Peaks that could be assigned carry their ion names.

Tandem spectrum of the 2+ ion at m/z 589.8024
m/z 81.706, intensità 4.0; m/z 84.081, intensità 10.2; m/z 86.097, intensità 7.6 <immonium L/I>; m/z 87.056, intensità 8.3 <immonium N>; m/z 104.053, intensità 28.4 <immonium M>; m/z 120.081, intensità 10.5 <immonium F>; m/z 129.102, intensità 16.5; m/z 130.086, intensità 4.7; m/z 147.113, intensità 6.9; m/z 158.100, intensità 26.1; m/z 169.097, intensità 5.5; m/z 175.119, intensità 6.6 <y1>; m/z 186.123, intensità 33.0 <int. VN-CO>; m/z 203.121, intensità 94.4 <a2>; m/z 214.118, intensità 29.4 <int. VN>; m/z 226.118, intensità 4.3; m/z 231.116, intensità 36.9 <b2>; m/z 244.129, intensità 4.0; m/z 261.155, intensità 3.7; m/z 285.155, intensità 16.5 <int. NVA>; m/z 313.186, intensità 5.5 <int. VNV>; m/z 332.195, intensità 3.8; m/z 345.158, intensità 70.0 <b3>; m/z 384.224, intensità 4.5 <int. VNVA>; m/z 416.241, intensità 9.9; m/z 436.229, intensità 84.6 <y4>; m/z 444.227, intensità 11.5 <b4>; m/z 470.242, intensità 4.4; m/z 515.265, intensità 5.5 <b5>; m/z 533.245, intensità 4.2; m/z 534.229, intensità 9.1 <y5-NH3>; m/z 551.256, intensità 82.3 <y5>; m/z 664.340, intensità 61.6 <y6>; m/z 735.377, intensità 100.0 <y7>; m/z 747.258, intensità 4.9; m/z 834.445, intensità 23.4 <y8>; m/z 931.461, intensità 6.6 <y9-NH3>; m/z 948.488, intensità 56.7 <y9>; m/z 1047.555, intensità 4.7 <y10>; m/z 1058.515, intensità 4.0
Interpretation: MVNVAIN[+0.9840]GFGR
Estimated confidence: 99%
Alternatives: nothing close
Mods: deamidation on N7
Chemical formula: C51H83N15O15S
Explained intensity: 87%
Cleavages seen: 8 of 10
Protein: Glyceraldehyde-3-phosphate dehydrogenase (gap, D8DZJ1)
Residues: 1-11
Protein's organism: Segatella baroniae

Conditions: Sample organism: Segatella baroniae B14. Conditions of this sample: strain: B14; material: cells; medium: M2-B. The protease here was trypsin. The spectra come from Q Exactive HF, and fragmentation was by HCD.